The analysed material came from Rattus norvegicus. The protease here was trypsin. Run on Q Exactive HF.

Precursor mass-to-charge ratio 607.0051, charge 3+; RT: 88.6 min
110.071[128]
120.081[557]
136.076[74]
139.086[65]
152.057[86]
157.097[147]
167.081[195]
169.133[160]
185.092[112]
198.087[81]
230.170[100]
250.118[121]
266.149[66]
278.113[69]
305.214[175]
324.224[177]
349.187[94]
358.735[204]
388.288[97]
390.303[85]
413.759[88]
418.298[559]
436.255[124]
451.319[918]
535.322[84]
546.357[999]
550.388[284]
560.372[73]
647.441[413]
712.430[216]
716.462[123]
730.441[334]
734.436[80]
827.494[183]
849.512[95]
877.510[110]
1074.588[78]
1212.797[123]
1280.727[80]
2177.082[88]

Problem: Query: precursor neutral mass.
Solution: Multiplying (m/z − 1.00728) by 3 gives a neutral mass of 1817.993 Da.

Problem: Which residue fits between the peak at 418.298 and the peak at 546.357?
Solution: Observed 128.059, residue mass 128.059, matched to glutamine (Q).

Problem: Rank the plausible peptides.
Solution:
1) [TMTpro]-IQPSFQS[Phospho]PVK[TMTpro] [0.99]

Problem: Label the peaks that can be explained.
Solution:
imm F	120.081
internal PS-CO	157.097
internal PS-H2O	167.081
internal PS	185.092
intact tag	305.214
y3++	324.224
y4-H3PO4++	358.735
a1	390.303
b1	418.298
y1	451.319
b2	546.357
y2	550.388
y3	647.441
b4-H2O	712.430
y4-H3PO4	716.462
b4	730.441
a5	849.512
b5	877.510
b7-H3PO4	1074.588

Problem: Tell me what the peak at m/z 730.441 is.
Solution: The peak at m/z 730.441 is assigned to b4, which represents the first 4 residues (IQPS), charge 1+.

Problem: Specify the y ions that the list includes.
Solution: y1, y2 and y3.

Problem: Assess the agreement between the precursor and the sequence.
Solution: The deviation from the calculated m/z of 607.0052 is -0.2 ppm.